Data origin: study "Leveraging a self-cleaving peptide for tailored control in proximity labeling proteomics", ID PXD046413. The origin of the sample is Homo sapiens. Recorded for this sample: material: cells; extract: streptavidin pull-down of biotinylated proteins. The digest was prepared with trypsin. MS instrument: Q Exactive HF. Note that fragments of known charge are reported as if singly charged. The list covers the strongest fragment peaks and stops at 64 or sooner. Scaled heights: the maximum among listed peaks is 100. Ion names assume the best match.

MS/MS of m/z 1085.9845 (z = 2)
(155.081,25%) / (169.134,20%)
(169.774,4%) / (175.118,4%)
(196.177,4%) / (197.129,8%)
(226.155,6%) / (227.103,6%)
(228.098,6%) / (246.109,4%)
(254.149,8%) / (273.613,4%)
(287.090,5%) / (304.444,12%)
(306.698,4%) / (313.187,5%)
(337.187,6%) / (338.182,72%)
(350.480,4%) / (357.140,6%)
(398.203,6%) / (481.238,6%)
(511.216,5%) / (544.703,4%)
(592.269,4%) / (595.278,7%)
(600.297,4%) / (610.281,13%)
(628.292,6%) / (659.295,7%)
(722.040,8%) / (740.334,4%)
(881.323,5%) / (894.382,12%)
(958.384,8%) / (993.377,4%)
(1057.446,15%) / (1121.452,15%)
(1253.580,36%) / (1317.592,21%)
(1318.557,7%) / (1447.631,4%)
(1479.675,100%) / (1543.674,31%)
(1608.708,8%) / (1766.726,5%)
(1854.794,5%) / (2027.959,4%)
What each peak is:
y13-CH4SO: 1479.675
y2: 338.182
y11-CH4SO: 1253.580
y13: 1543.674
b2: 155.081
y11: 1317.592
internal PV-CO: 169.134
y9: 1121.452
b7-H2O: 610.281
y8: 958.384
internal PV: 197.129
y14-CH4SO: 1608.708
b3: 254.149
y5: 595.278
y11(2+): 659.295
internal SGT-H2O: 228.098
b7: 628.292
b5: 398.203
a3: 226.155
internal EP: 227.103
b6-H2O: 481.238
a7: 600.297
b14: 1447.631
y1: 175.118
internal SGT: 246.109
Sequence: GPVSGTEPEPVYSM[Oxidation]EAADYR - confident
PTMs: oxidation on M14
Chemical formula: C93H139N23O35S
Explained intensity: 76%
Bond coverage: 11 of 19
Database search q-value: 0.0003
Protein match: Src substrate cortactin (CTTN, Q14247)
Location: 435-454